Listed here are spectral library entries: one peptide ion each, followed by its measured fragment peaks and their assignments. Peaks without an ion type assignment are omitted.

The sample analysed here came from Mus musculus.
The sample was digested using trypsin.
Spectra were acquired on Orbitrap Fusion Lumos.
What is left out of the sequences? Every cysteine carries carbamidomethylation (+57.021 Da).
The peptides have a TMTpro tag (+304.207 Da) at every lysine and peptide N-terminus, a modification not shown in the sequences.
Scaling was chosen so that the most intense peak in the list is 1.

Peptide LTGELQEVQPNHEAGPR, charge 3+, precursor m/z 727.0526
```text
• (110.071, 0.06) "immonium H"
• (175.119, 0.09) "y1+"
• (187.071, 0.04) "internal GE"
• (226.118, 0.04) "internal QP"
• (242.149, 0.07) "internal LQ"
• (258.108, 0.09) "internal QE"
• (305.214, 0.12) "cleaved tag"
• (329.193, 0.04) "y3+"
• (400.230, 0.13) "y4+"
• (418.298, 0.14) "b1+"
• (494.240, 0.05) "y9-H2O++"
• (494.733, 0.07) "y9-NH3++"
• (519.346, 0.09) "b2+"
• (529.272, 0.07) "y5+"
• (576.367, 0.13) "b3+"
• (666.332, 0.10) "y6+"
• (677.415, 0.09) "a4+"
• (705.409, 0.90) "b4+"
• (780.374, 0.08) "y7+"
• (818.494, 0.35) "b5+"
• (860.399, 0.06) "y8-NH3+"
• (877.427, 1.00) "y8+"
• (946.552, 0.14) "b6+"
• (988.458, 0.16) "y9-NH3+"
• (1005.485, 0.24) "y9+"
• (1075.595, 0.25) "b7+"
• (1104.553, 0.18) "y10+"
• (1174.663, 0.06) "b8+"
• (1233.596, 0.12) "y11+"
• (1361.650, 0.06) "y12+"
```
Reliability: 0.99

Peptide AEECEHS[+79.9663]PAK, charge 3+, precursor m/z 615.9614
```text
• (110.071, 0.47) "immonium H"
• (305.214, 0.30) "cleaved tag"
• (348.256, 0.25) "a1+"
• (376.250, 0.14) "b1+"
• (451.319, 0.62) "y1+"
• (505.293, 0.20) "b2+"
• (522.356, 0.20) "y2+"
• (583.302, 0.51) "precursor-H3PO4+++"
• (614.236, 0.07) "b7++"
• (619.409, 1.00) "y3+"
• (634.336, 0.31) "b3+"
• (688.430, 0.25) "y4-H3PO4+"
• (766.371, 0.11) "a4+"
• (794.367, 0.31) "b4+"
• (825.488, 0.41) "y5-H3PO4+"
• (895.413, 0.19) "a5+"
• (923.408, 0.69) "b5+"
• (1032.472, 0.24) "a6+"
• (1060.467, 0.29) "b6+"
• (1129.488, 0.59) "b7-H3PO4+"
• (1226.542, 0.12) "b8-H3PO4+"
```
Reliability: 0.99

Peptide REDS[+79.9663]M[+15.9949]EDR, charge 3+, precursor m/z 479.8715
```text
• (112.087, 0.12) "immonium R-NH3"
• (158.092, 0.15) "y1-NH3+"
• (175.119, 1.00) "y1+"
• (231.161, 0.10) "b1++"
• (273.120, 0.10) "y2-NH3+"
• (290.146, 0.62) "y2+"
• (401.178, 0.13) "y3-H2O+"
• (419.188, 0.22) "y3+"
• (502.225, 0.21) "y4-CH4SO+"
• (562.363, 0.24) "a2+"
• (677.391, 0.11) "a3+"
• (687.375, 0.08) "b3-H2O+"
• (705.385, 0.74) "b3+"
• (774.406, 0.35) "b4-H3PO4+"
• (1165.504, 0.24) "b7-H3PO4+"
```
Reliability: 0.99

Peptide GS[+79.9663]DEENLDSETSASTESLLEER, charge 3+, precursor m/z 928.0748
```text
• (158.092, 0.06) "y1-NH3+"
• (171.076, 0.14) "internal TS-H2O"
• (175.119, 0.30) "y1+"
• (189.087, 0.09) "internal TS"
• (199.071, 0.09) "internal SE-H2O"
• (200.139, 0.07) "internal NL-CO"
• (203.066, 0.06) "internal DS"
• (213.087, 0.09) "internal ET-H2O"
• (217.082, 0.12) "internal SE"
• (226.082, 0.07) "internal EN-H2O"
• (228.134, 0.10) "internal NL"
• (231.097, 0.07) "internal ET"
• (244.092, 0.07) "internal EN"
• (300.119, 0.13) "internal SET-H2O"
• (304.161, 0.44) "y2+"
• (318.129, 0.07) "internal SET"
• (343.161, 0.06) "internal NLD"
• (362.235, 0.08) "b1+"
• (431.257, 0.10) "b2-H3PO4+"
• (433.204, 0.22) "y3+"
• (546.285, 0.70) "y4+"
• (659.372, 0.13) "y5+"
• (675.326, 0.63) "b4-H3PO4+"
• (746.404, 0.50) "y6+"
• (773.303, 0.39) "b4+"
• (804.369, 0.49) "b5-H3PO4+"
• (857.436, 0.06) "y7-H2O+"
• (875.446, 0.29) "y7+"
• (902.345, 0.44) "b5+"
• (918.411, 0.68) "b6-H3PO4+"
• (958.482, 0.06) "y8-H2O+"
• (976.493, 0.41) "y8+"
• (1016.387, 0.71) "b6+"
• (1031.495, 0.33) "b7-H3PO4+"
• (1045.512, 0.09) "y9-H2O+"
• (1063.525, 1.00) "y9+"
• (1116.551, 0.06) "y10-H2O+"
• (1129.474, 0.39) "b7+"
• (1134.562, 0.59) "y10+"
• (1146.521, 0.23) "b8-H3PO4+"
• (1203.583, 0.10) "y11-H2O+"
• (1221.594, 0.66) "y11+"
• (1233.553, 0.06) "b9-H3PO4+"
• (1244.498, 0.16) "b8+"
• (1304.628, 0.08) "y12-H2O+"
• (1322.641, 0.49) "y12+"
• (1362.595, 0.06) "b10-H3PO4+"
• (1451.682, 0.10) "y13+"
• (1538.714, 0.16) "y14+"
• (1635.724, 0.07) "y15-H2O+"
• (1653.740, 0.13) "y15+"
```
Reliability: 0.99

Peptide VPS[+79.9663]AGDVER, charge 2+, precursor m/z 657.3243
```text
• (158.092, 0.04) "y1-NH3+"
• (175.119, 0.36) "y1+"
• (287.135, 0.08) "y2-NH3+"
• (304.161, 0.04) "y2+"
• (305.214, 0.21) "cleaved tag"
• (376.288, 0.37) "a1+"
• (386.203, 0.03) "y3-NH3+"
• (403.230, 0.55) "y3+"
• (404.283, 1.00) "b1+"
• (570.357, 0.08) "b3-H3PO4+"
• (575.278, 0.04) "y5+"
• (646.315, 0.12) "y6+"
• (812.389, 1.00) "y8-H3PO4+"
• (813.442, 0.24) "b6-H3PO4+"
• (912.510, 0.04) "b7-H3PO4+"
```
Reliability: 0.99

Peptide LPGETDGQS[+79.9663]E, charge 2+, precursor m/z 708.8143
```text
• (217.082, 0.25) "y2-H3PO4+"
• (284.124, 0.06) "internal PGE"
• (305.214, 0.36) "cleaved tag"
• (390.303, 0.35) "a1+"
• (402.161, 0.05) "y4-H3PO4+"
• (418.298, 1.00) "b1+"
• (500.198, 0.11) "internal PGETD"
• (517.188, 0.04) "y5-H3PO4+"
• (572.373, 0.09) "b3+"
• (673.422, 0.06) "a4+"
• (701.415, 0.20) "b4+"
• (802.463, 0.08) "b5+"
• (901.352, 0.05) "y9-H3PO4+"
• (917.488, 0.09) "b6+"
• (974.511, 0.06) "b7+"
```
Reliability: 0.99